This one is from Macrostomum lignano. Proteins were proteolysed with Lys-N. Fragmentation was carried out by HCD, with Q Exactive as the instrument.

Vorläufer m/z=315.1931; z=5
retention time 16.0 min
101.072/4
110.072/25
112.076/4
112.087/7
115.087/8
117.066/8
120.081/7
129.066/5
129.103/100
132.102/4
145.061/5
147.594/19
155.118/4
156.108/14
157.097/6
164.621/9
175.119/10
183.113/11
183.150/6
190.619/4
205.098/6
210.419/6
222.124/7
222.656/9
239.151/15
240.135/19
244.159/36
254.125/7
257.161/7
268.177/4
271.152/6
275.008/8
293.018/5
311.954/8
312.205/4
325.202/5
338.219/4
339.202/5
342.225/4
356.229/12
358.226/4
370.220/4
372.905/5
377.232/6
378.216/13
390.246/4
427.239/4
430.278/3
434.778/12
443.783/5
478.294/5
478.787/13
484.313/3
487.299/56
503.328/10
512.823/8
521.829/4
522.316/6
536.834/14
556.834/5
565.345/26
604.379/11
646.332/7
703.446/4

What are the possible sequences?
KQVSGVNRVTIRKS
Confidence: 99%
Competing matches: n/a

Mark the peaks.
y8(2+) 487.299 | y10(2+) 565.345 | b2-17 240.135 | b2-18 239.151 | y9(2+) 536.834 | y8-17(2+) 478.787 | b3 356.229 | y5 604.379 | y4 503.328 | imm. R-17 112.087 | b2 257.161 | y10(3+) 377.232 | b3-17 339.202 | y8-18(2+) 478.294 | y10-17(2+) 556.834 | y8(3+) 325.202 | y6 703.446 | b3-18 338.219 | y3 390.246 | y9(3+) 358.226 | internal-GVNR 427.239 | imm. Q 101.072 | internal-VNR 370.220 | y7(2+) 430.278